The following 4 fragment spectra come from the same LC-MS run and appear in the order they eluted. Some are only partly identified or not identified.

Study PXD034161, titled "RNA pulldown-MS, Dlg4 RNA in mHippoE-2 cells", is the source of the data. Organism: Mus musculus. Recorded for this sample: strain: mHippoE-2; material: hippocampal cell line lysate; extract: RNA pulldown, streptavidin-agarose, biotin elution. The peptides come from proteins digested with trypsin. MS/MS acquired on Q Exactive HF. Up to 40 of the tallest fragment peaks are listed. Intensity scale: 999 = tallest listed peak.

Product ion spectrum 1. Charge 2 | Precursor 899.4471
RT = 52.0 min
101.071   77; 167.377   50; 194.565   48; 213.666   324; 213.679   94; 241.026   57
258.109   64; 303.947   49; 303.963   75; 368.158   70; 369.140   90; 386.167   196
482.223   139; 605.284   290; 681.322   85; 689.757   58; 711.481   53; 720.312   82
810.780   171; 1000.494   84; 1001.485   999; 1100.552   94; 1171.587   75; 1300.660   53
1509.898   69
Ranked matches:
#1 QEQIQAVPIAN[Deamidated]C[Carbamidomethyl]QAAR (good)
Molecular formula: C74H124N24O26S | Backbone bonds with an ion: 7 of 15 | From protein: Plectin (Plec, Q9QXS1) | Species: Mus musculus | Observed mass: 1796.880 Da
Labelled peaks: 101.071 (a1), 258.109 (b2), 368.158 (b3-H2O), 369.140 (b3-NH3), 386.167 (b3), 482.223 (b4-NH3), 605.284 (y5), 681.322 (b6-NH3), 720.312 (y6), 1001.485 (y9), 1100.552 (y10), 1171.587 (y11)

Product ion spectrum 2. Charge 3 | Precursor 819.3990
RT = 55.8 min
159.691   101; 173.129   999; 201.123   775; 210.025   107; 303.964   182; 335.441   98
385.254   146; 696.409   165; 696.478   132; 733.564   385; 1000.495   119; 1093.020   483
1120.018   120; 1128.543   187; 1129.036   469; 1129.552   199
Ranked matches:
#1 SLAGQDQEEQKLEQETQ[Deamidated]QPLR (speculative)
#2 SLAGQDQEEQKLEQ[Deamidated]ETQQPLR (speculative)
#3 SLAGQDQEEQKLEQETQQ[Deamidated]PLR (speculative)
Too few site-determining ions to place the modification firmly.
From protein: Nestin (Nes, Q6P5H2) | Species: Mus musculus | Observed mass: 2455.175 Da
Labelled peaks, assuming the first: 173.129 (a2), 201.123 (b2), 385.254 (y3), 1000.495 (y8), 1093.020 (y18^2+), 1120.018 (y19-NH3^2+), 1128.543 (y19^2+), 1129.036 (y19^2+ iso1), 1129.552 (y9)

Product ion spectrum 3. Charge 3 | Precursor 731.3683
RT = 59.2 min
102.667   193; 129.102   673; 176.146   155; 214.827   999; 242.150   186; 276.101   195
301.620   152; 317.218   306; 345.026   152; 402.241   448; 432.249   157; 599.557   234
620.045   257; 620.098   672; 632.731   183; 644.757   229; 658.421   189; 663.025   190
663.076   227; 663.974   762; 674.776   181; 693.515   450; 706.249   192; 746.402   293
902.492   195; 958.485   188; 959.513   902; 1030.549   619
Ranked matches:
#1 TKSNDDLLAGM[Oxidation]AGGVNVTN[Deamidated]GIK (good)
Molecular formula: C90H154N26O35S | Backbone bonds with an ion: 6 of 21 | From protein: Cytospin-A (Specc1l, Q2KN98) | Species: Mus musculus | Observed mass: 2191.083 Da
Labelled peaks: 129.102 (y1-H2O), 242.150 (int. LAG), 276.101 (int. AGM[Oxidation]), 317.218 (y3), 746.402 (y7), 902.492 (y9), 958.485 (b9), 959.513 (y10), 1030.549 (y11)

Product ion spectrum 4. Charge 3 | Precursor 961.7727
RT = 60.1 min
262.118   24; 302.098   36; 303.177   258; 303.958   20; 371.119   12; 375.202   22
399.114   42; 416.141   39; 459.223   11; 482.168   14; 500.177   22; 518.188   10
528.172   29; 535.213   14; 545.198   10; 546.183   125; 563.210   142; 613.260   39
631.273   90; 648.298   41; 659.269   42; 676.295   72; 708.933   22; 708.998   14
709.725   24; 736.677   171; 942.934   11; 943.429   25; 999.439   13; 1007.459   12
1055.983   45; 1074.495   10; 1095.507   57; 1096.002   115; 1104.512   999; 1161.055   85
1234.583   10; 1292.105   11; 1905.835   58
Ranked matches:
#1 N[Deamidated]GENFIPPENETQGSLRPPEEEDQR (fair)
#2 NGEN[Deamidated]FIPPENETQGSLRPPEEEDQR (speculative)
Too few site-determining ions to place the modification firmly.
From protein: Nestin (Nes, Q6P5H2) | Species: Mus musculus | Observed mass: 2882.296 Da
Labelled peaks, assuming the first: 262.118 (int. NF), 302.098 (b3), 303.177 (y2), 375.202 (int. NFI), 399.114 (b4-NH3), 416.141 (b4), 535.213 (a5), 545.198 (b5-H2O), 546.183 (b5-NH3), 563.210 (b5), 648.298 (a6), 659.269 (b6-NH3), 676.295 (b6), 942.934 (b17^2+), 943.429 (b17^2+ iso1), 999.439 (b9), 1007.459 (y17^2+), 1055.983 (y18^2+), 1095.507 (b20-H2O^2+), 1096.002 (b20-NH3^2+), 1104.512 (b20^2+), 1161.055 (y20^2+), 1234.583 (y21^2+)